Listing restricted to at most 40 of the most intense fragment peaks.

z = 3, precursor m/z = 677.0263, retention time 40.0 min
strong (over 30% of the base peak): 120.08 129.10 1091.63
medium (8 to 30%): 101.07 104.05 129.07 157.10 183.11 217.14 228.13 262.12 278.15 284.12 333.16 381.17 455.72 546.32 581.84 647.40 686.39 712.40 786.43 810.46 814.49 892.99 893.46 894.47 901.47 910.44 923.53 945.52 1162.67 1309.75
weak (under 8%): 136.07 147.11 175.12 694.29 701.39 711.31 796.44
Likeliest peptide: GAVGSSFNFAPALYQKLMK
P(correct): 0.99
Elemental formula: C94H145N23O25S
Monoisotopic mass: 2028.0503 Da
Error: +3.3 ppm
Matched intensity: 69%
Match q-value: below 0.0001
Protein match: Dihydrodipicolinate synthetase (Amuc_1946, B2UNP3)
Measured neutral mass: 2028.057 Da
Assignments:
101.07,a2
104.05,imm. M
120.08,imm. F
129.07,b2
129.10,y1-H2O
136.07,imm. Y
147.11,y1
157.10,int(VG)
228.13,b3
262.12,int(FN)
278.15,y2
333.16,int(NFA)
546.32,y9^2+
581.84,y10^2+
647.40,y5
701.39,int(PALYQK)
712.40,y12^2+
810.46,y6
901.47,y16^2+
923.53,y7
1091.63,y9
1162.67,y10
1309.75,y11

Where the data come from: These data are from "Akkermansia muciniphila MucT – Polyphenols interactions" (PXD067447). Derived from Akkermansia muciniphila ATCC BAA-835. The sample: strain: MucT (ATCC BAA-835); material: cells; medium: basal medium; treatment: vehicle control; time: 12 h. Digestion enzyme: trypsin. MS2 spectra: HCD, acquired on Orbitrap Exploris 480.